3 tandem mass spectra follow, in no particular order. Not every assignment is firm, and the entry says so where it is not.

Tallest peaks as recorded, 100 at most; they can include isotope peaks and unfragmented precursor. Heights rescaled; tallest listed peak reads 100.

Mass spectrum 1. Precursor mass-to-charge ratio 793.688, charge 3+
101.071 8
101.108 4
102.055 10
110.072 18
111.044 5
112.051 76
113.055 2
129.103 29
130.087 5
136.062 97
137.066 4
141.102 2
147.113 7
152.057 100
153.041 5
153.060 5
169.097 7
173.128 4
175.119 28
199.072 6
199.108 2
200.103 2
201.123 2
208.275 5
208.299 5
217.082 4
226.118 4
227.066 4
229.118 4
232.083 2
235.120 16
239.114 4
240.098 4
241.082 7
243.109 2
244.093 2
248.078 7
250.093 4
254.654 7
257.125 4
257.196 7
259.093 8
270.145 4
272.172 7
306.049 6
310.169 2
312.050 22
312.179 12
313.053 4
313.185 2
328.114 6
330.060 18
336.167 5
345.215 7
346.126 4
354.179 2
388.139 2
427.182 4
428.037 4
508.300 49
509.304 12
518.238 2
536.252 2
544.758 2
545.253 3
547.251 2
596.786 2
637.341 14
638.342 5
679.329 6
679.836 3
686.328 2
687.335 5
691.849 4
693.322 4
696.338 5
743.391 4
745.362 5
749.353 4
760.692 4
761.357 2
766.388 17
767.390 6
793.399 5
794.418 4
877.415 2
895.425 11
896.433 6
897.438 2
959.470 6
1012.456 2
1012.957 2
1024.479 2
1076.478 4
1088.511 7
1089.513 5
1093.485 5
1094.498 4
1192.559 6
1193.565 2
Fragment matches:
y1 +R: 175.12
y2 +H: 312.18
y4 +PV: 508.30
y4++: 254.65
y5 +E: 637.34
y6 +E: 766.39
y7 +E: 895.43
y8 +E: 1024.48
b2 +KK: 257.20
b2++: 129.10
b6: 743.39
b8 +SE: 959.47
b9 +E: 1088.51
b9++: 544.76
y5-H2O++: 310.17
y6-NH3: 749.35
y7-H2O: 877.42
y9-H3PO4: 1093.49
y9-H3PO4++: 547.25
y10-H3PO4: 1192.56
y10-H3PO4++: 596.79
y17-H3PO4++: 1012.46
y18-H3PO4++: 1076.48
b9-NH3++: 536.25
b12-H3PO4++: 693.32
a1: 101.11
p-H3PO4+++: 760.69
EES-H2O internal: 328.11
EES internal: 346.13
EEE internal: 388.14
immonium E: 102.06
immonium H: 110.07
y2 iso1: 313.19
y4 iso1: 509.30
y5 iso1: 638.34
y6 iso1: 767.39
y7 iso1: 896.43
y7 iso2: 897.44
y17-H3PO4++ iso1: 1012.96
b9 iso1: 1089.51
y9-H3PO4 iso1: 1094.50
y10-H3PO4 iso1: 1193.57
Leading candidate: KKVEEESEEVS[+79.9663]EEEEPVHR as its M+1 isotope
How sure: very high
Modified residues: phosphorylation on S11; Bonds covered: 11 of 18; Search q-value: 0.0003; Neutral mass: 2378.042 Da (M+1 peak)

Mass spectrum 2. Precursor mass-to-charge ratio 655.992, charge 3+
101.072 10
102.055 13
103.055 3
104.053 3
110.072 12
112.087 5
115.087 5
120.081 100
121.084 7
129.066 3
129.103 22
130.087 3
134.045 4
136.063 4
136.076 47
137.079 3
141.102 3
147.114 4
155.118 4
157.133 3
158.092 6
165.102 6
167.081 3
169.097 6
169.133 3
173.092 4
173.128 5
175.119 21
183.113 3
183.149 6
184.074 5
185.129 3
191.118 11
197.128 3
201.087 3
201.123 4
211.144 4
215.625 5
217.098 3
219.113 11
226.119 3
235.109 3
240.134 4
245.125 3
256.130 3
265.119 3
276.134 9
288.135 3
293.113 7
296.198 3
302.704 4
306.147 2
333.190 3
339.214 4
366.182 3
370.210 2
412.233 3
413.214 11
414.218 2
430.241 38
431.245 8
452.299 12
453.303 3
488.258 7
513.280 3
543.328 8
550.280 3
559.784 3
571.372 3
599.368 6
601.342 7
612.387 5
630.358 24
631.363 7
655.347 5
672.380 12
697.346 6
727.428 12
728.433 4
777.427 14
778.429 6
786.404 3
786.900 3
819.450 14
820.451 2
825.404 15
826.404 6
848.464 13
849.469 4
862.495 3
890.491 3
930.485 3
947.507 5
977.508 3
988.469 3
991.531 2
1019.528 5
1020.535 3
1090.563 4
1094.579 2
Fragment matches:
y1 +R: 175.12
y3 +AS: 333.19
y4 +P: 430.24
y4++: 215.63
y5 +L: 543.33
y6 +S: 630.36
y7 +F: 777.43
y8 +A: 848.46
y9 +E: 977.51
b4: 550.28
b5 +F: 697.35
b6 +Q: 825.40
b7 +Y: 988.47
y1-NH3: 158.09
y2-NH3: 245.13
y4-H2O: 412.23
y4-NH3: 413.21
b3-H3PO4: 339.21
b4-H3PO4: 452.30
b5-H3PO4: 599.37
b6-H3PO4: 727.43
b7-H3PO4: 890.49
b8-H3PO4: 1019.53
b9-H3PO4: 1090.56
PA-CO internal: 141.10
PA internal: 169.10
EA-CO internal: 173.09
SL-CO internal: 173.13
SL-H2O internal: 183.11
LP-CO internal: 183.15
AF-CO internal: 191.12
EA internal: 201.09
SL internal: 201.12
LP internal: 211.14
FS-H2O internal: 217.10
AF internal: 219.11
FS internal: 235.11
PAS internal: 256.13
YE-CO internal: 265.12
FQ internal: 276.13
AFS-H2O internal: 288.14
YE internal: 293.11
AFS internal: 306.15
immonium Q: 101.07
immonium E: 102.06
immonium R-NH3: 112.09
immonium F: 120.08
immonium Y: 136.08
immonium F iso1: 121.08
immonium Y iso1: 137.08
y4-NH3 iso1: 414.22
y4 iso1: 431.25
b4-H3PO4 iso1: 453.30
y6 iso1: 631.36
b6-H3PO4 iso1: 728.43
y7 iso1: 778.43
b6 iso1: 826.40
y8 iso1: 849.47
b8-H3PO4 iso1: 1020.54
Leading candidate: RIS[+79.9663]LFQYEAFSLPASR as its M+1 isotope
How sure: very high
Modified residues: phosphorylation on S3; Bonds covered: 11 of 15; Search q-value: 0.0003; Neutral mass: 1964.954 Da (M+1 peak)

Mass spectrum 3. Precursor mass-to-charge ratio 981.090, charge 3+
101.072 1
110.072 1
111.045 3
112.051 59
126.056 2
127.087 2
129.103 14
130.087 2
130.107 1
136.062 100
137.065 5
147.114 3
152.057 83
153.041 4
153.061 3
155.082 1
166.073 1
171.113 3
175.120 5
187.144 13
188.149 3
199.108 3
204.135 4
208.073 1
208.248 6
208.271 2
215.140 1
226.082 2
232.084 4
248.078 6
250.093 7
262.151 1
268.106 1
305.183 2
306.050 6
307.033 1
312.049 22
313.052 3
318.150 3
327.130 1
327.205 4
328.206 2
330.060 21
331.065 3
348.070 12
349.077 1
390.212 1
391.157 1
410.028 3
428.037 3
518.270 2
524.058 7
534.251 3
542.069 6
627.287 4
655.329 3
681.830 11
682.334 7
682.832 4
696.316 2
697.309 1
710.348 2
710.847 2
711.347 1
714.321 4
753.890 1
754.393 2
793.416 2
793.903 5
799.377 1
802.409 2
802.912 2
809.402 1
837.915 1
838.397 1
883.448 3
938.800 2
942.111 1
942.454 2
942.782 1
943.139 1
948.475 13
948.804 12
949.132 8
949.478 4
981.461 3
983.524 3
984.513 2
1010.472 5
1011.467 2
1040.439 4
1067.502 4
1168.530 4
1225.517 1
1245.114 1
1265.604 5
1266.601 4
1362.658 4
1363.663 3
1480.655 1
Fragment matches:
y1 +R: 175.12
y2 +S: 262.15
y3 +Q: 390.21
y4 +Q: 518.27
y5 +H: 655.33
y7 +GS: 799.38
y9 +PN: 1010.47
y10 +G: 1067.50
y10++: 534.25
y11 +T: 1168.53
y12 +P: 1265.60
y13 +P: 1362.66
y13++: 681.83
y14++ +G: 710.35
y16++ +PT: 809.40
y17++ +G: 837.92
b7-H2O: 627.29
b8-H3PO4: 714.32
b11-H3PO4: 1040.44
b13-H3PO4: 1225.52
b16-H3PO4: 1480.66
immonium Q: 101.07
immonium H: 110.07
y13++ iso1: 682.33
y13++ iso2: 682.83
y14++ iso1: 710.85
y14++ iso2: 711.35
y9 iso1: 1011.47
y12 iso1: 1266.60
y13 iso1: 1363.66
Leading candidate: GSSRDAAS[+79.9663]PNDQGPTGPPTGPNGSHQQSR as its M+1 isotope
How sure: very low
Could also be: GSS[+79.9663]RDAASPNDQGPTGPPTGPNGSHQQSR as its M+1 isotope, very low; GS[+79.9663]SRDAASPNDQGPTGPPTGPNGSHQQSR as its M+1 isotope, very low
Neutral mass: 2940.248 Da (M+1 peak)

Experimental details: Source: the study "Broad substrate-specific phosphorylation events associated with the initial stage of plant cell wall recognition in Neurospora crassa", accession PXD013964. The biological source of the sample is Neurospora crassa. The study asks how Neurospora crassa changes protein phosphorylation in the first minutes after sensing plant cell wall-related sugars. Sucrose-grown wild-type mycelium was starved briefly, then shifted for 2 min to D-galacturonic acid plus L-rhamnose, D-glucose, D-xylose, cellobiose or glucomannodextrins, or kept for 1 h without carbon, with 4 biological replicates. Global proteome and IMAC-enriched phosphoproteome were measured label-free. Sample conditions: strain: FGSC 2489; genotype: wild type; medium: Vogel's salts, pre-grown on 2% sucrose; treatment: D-xylose; dose: 2 mM; time: 2 minute; extract: IMAC phosphopeptide enrichment. Protein cleavage by trypsin. Data acquired on Q Exactive.